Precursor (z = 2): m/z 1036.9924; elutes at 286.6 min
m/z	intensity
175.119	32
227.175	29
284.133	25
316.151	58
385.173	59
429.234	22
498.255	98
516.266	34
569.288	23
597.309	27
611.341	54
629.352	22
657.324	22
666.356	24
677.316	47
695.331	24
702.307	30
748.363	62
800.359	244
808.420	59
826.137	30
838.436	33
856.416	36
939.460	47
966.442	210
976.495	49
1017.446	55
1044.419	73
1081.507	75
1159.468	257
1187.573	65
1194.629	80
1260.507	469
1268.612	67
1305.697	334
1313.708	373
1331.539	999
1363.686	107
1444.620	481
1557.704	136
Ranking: {"SDLLSLLATDEDFYAEDR": 0.99}
PTMs: none
Formula: C90H137N21O35
Error: +5.6 ppm
Matched intensity: 55%
Bond coverage: 9 of 17
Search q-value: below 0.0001
Protein: Serine/Arginine-related protein53 domain-containing (BN1205_096590, A0A125YNE3)
Residues: 304-321
Organism: Toxoplasma gondii
Observed mass: 2071.970 Da
What each peak is: 175.119 (y(1)+), 227.175 (internal LL), 316.151 (b(3)+), 429.234 (b(4)+), 498.255 (b(5)-H2O+), 516.266 (b(5)+), 611.341 (b(6)-H2O+), 629.352 (b(6)+), 800.359 (y(6)+), 1044.419 (y(8)+), 1260.507 (y(10)+), 1331.539 (y(11)+), 1444.620 (y(12)+), 1557.704 (y(13)+)

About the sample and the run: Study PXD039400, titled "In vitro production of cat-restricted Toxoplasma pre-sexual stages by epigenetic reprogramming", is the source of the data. Organisms in this study: Homo sapiens and Toxoplasma gondii RH. Experimental condition: strain: RH AP2XII-1 mAID / AP2XI-2 mAID; material: infected human foreskin fibroblast cells; genotype: AP2XII-1 and AP2XI-2 conditional double knockdown (auxin-inducible degron); treatment: indole-3-acetic acid (AP2 depletion); time: 48 h; medium: DMEM with 10% fetal bovine serum. Cleaved with trypsin. The data come from Q Exactive HF.